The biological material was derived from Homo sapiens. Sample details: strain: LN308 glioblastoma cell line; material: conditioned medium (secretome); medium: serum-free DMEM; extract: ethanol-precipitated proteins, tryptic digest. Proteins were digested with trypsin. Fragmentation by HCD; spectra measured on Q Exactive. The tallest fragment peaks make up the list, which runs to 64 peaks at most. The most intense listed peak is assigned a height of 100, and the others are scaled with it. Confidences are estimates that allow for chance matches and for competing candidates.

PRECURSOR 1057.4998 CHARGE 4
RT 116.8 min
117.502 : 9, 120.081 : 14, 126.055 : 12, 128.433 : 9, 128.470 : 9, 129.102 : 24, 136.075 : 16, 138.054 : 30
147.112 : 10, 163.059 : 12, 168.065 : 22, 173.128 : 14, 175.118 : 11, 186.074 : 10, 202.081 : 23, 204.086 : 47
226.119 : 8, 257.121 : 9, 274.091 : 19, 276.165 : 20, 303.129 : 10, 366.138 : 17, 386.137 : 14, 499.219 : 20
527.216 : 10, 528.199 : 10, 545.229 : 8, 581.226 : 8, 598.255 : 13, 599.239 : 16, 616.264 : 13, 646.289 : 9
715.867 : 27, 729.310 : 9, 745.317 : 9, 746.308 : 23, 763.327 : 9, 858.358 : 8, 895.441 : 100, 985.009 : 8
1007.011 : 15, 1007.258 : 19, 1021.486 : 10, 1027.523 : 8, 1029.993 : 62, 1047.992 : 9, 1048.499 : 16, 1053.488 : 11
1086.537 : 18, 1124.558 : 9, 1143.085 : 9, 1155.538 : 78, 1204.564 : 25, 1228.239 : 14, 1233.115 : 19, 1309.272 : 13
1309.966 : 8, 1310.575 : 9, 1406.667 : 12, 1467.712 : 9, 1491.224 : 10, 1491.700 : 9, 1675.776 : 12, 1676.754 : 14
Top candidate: SNTGGQAFPQC[+57.0215]VFD[-18.0106]HWQILPGDPFDNSSRPSQVVAETR [very weak, 30%]; alternatively other [moderate, 70%]
Peak identities:
117.502 : 9 (?), 120.081 : 14 (imm(F)), 126.055 : 12 (?), 128.433 : 9 (?), 128.470 : 9 (?), 129.102 : 24 (?), 136.075 : 16 (?), 138.054 : 30 (?)
147.112 : 10 (?), 163.059 : 12 (?), 168.065 : 22 (?), 173.128 : 14 (?), 175.118 : 11 (y1), 186.074 : 10 (?), 202.081 : 23 (b2), 204.086 : 47 (?)
226.119 : 8 (internal PQ), 257.121 : 9 (internal GQA), 274.091 : 19 (?), 276.165 : 20 (y2), 303.129 : 10 (b3), 366.138 : 17 (?), 386.137 : 14 (?), 499.219 : 20 (?)
527.216 : 10 (b6-H2O), 528.199 : 10 (b6-NH3), 545.229 : 8 (b6), 581.226 : 8 (?), 598.255 : 13 (b7-H2O), 599.239 : 16 (b7-NH3), 616.264 : 13 (b7), 646.289 : 9 (?)
715.867 : 27 (y13^2+), 729.310 : 9 (?), 745.317 : 9 (b8-H2O), 746.308 : 23 (b8-NH3), 763.327 : 9 (b8), 858.358 : 8 (?), 895.441 : 100 (y16^2+), 985.009 : 8 (?)
1007.011 : 15 (?), 1007.258 : 19 (?), 1021.486 : 10 (y19-NH3^2+), 1027.523 : 8 (?), 1029.993 : 62 (y19^2+), 1047.992 : 9 (?), 1048.499 : 16 (?), 1053.488 : 11 (?)
1086.537 : 18 (y20^2+), 1124.558 : 9 (?), 1143.085 : 9 (y21^2+), 1155.538 : 78 (y30^3+), 1204.564 : 25 (y31^3+), 1228.239 : 14 (y32^3+), 1233.115 : 19 (?), 1309.272 : 13 (?)
1309.966 : 8 (?), 1310.575 : 9 (?), 1406.667 : 12 (?), 1467.712 : 9 (?), 1491.224 : 10 (?), 1491.700 : 9 (?), 1675.776 : 12 (y15-NH3), 1676.754 : 14 (?)